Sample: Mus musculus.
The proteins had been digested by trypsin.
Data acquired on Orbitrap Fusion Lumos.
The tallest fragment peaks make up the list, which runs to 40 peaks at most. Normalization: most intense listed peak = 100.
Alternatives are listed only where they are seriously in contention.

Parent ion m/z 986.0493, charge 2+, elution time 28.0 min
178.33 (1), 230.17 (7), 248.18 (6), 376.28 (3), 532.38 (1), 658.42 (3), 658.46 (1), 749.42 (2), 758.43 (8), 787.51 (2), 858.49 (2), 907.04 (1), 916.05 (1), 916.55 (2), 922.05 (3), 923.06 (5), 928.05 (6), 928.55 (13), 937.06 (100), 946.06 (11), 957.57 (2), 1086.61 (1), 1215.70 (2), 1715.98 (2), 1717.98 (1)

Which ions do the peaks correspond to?
y1: 376.28
y2: 532.38
b2: 658.46
b3: 787.51
b4: 916.55
b7: 1215.70
y4-H3PO4: 658.42
y7-H3PO4: 957.57
y8-H3PO4: 1086.61
b10-H3PO4++: 749.42
parent-H3PO4++: 937.06
tag ion: 230.17

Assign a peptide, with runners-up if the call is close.
(+229.16)-AK(+229.16)EELGEGS(+79.97)RK(+229.16)
Match confidence: 99%
Other possibilities: nothing close

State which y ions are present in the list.
y1 and y2.